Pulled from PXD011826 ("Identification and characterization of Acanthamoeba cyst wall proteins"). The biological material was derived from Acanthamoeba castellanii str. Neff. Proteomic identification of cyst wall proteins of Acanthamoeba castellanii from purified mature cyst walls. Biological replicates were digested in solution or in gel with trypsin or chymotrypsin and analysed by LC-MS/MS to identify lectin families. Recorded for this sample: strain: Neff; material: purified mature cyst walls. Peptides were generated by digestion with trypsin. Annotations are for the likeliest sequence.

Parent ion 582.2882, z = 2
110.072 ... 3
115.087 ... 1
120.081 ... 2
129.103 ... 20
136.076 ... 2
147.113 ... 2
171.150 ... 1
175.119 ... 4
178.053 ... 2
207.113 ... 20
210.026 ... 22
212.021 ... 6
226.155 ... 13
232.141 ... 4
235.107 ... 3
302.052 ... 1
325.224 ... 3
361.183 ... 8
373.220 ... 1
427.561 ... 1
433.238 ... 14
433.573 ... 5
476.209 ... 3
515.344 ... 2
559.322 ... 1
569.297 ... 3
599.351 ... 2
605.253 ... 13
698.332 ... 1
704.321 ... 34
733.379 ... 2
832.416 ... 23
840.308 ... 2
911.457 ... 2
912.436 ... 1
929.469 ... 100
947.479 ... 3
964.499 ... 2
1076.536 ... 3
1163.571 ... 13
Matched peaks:
929.469  y8
704.321  y6
832.416  y7
207.113  a2
1163.571  precursor
605.253  y5
226.155  int(PK)
361.183  y3
232.141  y2
175.119  y1
476.209  y4
569.297  int(PKVED)
325.224  int(PKV)
1076.536  y9
235.107  b2
911.457  y8-H2O
120.081  imm F
559.322  b5
698.332  int(PKVEDE)
912.436  y8-NH3
Leading candidate: SFPKVEDEGR
Reliability: almost certain, 99%
Formula: C50H78N14O18; Theoretical neutral mass: 1162.5619 Da; Matched intensity: 73%; Backbone bonds with an ion: 9 of 9; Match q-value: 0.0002; Residues the ladder does not order: none